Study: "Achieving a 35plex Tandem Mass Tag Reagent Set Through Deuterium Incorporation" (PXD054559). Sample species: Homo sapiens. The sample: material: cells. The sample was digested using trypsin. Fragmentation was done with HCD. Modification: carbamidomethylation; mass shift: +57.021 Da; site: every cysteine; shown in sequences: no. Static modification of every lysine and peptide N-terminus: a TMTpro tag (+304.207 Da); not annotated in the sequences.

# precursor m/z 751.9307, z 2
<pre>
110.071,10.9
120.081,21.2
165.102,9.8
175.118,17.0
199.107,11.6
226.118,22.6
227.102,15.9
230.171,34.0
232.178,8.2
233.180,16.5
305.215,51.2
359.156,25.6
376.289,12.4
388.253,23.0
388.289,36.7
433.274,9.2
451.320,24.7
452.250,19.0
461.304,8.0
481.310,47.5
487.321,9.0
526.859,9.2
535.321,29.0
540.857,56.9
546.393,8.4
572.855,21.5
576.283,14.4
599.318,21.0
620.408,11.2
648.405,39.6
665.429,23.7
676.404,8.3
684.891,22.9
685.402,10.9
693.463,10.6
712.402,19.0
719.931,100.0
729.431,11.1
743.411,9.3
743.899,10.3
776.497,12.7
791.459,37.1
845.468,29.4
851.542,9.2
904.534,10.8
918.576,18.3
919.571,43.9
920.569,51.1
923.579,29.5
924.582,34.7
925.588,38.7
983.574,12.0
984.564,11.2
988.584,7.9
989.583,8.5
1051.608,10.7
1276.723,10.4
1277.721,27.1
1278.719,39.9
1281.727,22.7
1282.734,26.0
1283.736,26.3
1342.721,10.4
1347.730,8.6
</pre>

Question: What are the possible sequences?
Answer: M(+15.99)FLKPQD (99%)

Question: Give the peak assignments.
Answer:
prec-CH4SO^2+: 719.931
whole tag: 305.215
b3-CH4SO: 648.405
y4: 791.459
b2-CH4SO: 535.321
y3: 359.156
b4^2+: 572.855
imm. F: 120.081
b2: 599.318
b1: 452.250
b3: 712.402
y5: 904.534
y6: 1051.608
prec-NH3^2+: 743.411
b6-H2O^2+: 676.404

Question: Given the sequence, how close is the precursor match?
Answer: The computed m/z is 751.9303; the error is therefore +0.6 ppm.

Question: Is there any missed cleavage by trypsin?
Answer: It has none.

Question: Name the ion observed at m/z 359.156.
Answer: m/z 359.156 is due to y3, that is, the last 3 residues (PQD), charge 1+.